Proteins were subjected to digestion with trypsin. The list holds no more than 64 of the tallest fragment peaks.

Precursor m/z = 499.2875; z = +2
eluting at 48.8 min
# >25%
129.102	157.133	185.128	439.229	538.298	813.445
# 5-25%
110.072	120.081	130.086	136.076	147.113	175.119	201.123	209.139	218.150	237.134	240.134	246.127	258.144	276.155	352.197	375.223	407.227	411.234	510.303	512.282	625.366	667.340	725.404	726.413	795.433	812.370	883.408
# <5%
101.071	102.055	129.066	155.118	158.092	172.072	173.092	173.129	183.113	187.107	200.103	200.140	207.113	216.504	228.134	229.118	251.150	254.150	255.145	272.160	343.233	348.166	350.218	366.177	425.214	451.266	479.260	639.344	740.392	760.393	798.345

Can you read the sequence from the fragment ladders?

The neutral mass is 996.560 Da for the 2+ precursor at m/z 499.2875.

The y-ion series, read from the C-terminus, with a start of 19.018 (water plus a proton):
y1 147.113: +128.095 = K
y2 276.155: +129.042 = E
y3 375.223: +99.068 = V
y4 512.282: +137.059 = H
y5 625.366: +113.084 = L/I
y6 726.413: +101.047 = T
y7 813.445: +87.032 = S
Beyond the last y ion, up to the whole peptide (MH+): 184.12 = a gap that fits A + L/I (order open)

Reading the b ions from the N-terminus, with a proton (1.007) as the start:
b2 185.128: +184.121 = a gap that fits A + L/I (order open)
b3 272.160: +87.032 = S

Result: {184.121}STLHVEK, incomplete where a mass is shown. I and L are not distinguished.

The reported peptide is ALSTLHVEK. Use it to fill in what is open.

AL accounts for the 184.121 gap (calc. 184.121).
Peptide mass: 996.560 Da (calculated).

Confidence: 99%
Assignments:
157.133: a2
813.445: y7
185.128: b2
129.102: y1-H2O
439.229: internal STLH
110.072: imm H
147.113: y1
512.282: y4
130.086: y1-NH3
726.413: y6
625.366: y5
237.134: internal HV
375.223: y3
201.123: internal LS
407.227: y7++
258.144: y2-H2O
276.155: y2
352.197: internal TLH
795.433: y7-H2O
209.139: internal HV-CO
102.055: imm E
173.129: internal LS-CO
251.150: internal LH
350.218: internal LHV
254.150: b3-H2O
272.160: b3
348.166: internal HVE-H2O
451.266: internal TLHV
366.177: internal HVE
183.113: internal LS-H2O
479.260: internal LHVE
229.118: internal VE